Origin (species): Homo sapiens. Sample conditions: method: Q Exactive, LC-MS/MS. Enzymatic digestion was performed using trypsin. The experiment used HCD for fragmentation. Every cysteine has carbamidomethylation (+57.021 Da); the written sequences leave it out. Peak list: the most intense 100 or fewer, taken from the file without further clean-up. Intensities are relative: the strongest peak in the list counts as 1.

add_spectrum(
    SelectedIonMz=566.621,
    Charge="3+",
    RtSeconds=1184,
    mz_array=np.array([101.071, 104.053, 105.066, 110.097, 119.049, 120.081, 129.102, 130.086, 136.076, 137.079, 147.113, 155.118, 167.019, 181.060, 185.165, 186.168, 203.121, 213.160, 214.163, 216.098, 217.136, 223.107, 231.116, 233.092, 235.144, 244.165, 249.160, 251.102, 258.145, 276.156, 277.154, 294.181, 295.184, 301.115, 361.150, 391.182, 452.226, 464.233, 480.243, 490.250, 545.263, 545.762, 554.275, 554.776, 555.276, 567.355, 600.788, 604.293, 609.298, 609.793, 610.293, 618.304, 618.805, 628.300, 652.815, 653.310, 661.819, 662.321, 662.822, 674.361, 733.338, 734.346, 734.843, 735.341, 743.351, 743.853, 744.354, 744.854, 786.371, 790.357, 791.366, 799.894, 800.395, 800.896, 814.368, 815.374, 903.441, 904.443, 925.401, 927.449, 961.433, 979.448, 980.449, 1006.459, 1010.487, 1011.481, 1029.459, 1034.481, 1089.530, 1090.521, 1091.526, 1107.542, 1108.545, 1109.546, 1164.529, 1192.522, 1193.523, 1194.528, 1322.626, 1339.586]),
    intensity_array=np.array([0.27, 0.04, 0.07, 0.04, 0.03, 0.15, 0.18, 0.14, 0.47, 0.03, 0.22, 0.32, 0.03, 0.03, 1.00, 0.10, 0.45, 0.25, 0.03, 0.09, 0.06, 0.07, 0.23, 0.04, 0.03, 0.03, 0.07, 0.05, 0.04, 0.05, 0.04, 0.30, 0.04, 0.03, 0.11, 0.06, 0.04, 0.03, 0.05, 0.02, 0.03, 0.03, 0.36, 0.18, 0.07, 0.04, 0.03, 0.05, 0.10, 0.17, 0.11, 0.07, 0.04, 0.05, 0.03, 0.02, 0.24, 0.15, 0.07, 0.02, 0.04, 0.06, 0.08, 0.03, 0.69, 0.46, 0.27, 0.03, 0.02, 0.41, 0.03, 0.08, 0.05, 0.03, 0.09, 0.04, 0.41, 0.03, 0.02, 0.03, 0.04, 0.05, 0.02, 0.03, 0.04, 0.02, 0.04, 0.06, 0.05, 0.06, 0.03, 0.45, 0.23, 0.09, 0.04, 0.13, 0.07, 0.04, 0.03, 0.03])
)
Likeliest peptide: VIYSQPSARSEGEFK
Certainty: 0.99
Mods: none
Calculated monoisotopic mass: 1696.8420 Da
Source protein: Junctional adhesion molecule A (F11R, Q9Y624)
Position in protein: 278-292
Observed mass: 1696.841 Da
Stretches of unproven order: S7-E11, G12-E13
Annotated peaks:
imm Q 101.07
imm F 120.08
y1-H2O 129.10
y1-NH3 130.09
imm Y 136.08
imm Y isotope 137.08
y1 147.11
a2 185.17
a2 isotope 186.17
b2 213.16
b2 isotope 214.16
int. SQ 216.10
int. YS-CO 223.11
int. YS-H2O 233.09
int. YS 251.10
y2-NH3 277.15
y2 294.18
y2 isotope 295.18
y4 480.24
y10-H2O++ 545.26
y10-NH3++ 545.76
y10++ 554.28
y10++ isotope 554.78
y10++ 2nd isotope 555.28
y11-NH3++ 609.79
y11-NH3++ isotope 610.29
y11++ 618.30
y11++ isotope 618.81
int. PSARSE 628.30
y12-H2O++ 652.82
y12++ 661.82
y12++ isotope 662.32
y12++ 2nd isotope 662.82
y13-H2O++ 734.35
y13-NH3++ 734.84
y13-NH3++ isotope 735.34
y13++ 743.35
y13++ isotope 743.85
y13++ 2nd isotope 744.35
y13++ 3rd isotope 744.85
y14++ 799.89
y14++ isotope 800.40
y14++ 2nd isotope 800.90
y9 1010.49
y10-H2O 1089.53
y10-NH3 1090.52
y10-NH3 isotope 1091.53
y10 1107.54
y10 isotope 1108.55
y10 2nd isotope 1109.55
y12 1322.63